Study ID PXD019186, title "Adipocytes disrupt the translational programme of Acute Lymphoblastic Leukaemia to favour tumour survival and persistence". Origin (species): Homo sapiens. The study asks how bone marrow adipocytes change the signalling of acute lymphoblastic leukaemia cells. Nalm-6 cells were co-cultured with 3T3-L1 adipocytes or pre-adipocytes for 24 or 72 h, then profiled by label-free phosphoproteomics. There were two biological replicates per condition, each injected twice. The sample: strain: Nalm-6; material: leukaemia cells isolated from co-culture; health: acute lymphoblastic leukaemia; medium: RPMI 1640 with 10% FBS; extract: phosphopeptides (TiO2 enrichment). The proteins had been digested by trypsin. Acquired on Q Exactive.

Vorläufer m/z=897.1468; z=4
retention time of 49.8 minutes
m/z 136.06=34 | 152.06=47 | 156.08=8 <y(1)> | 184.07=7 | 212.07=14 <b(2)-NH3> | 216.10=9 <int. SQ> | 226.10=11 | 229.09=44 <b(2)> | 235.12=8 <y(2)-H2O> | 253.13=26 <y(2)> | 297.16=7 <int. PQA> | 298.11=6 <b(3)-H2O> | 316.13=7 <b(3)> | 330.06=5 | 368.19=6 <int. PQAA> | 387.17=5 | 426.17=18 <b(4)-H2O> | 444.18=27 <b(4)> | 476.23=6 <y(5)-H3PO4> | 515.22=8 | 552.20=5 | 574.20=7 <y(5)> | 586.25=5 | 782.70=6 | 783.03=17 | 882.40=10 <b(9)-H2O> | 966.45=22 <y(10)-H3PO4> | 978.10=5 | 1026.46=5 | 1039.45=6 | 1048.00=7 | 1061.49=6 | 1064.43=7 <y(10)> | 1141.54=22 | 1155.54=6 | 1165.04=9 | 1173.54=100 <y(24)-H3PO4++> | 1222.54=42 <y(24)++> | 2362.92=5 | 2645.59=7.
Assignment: NNSQIASGQNQPQAAAGSHQLSM(+15.99)GQPHNAAGPS(+79.97)PH (toss-up, 60%)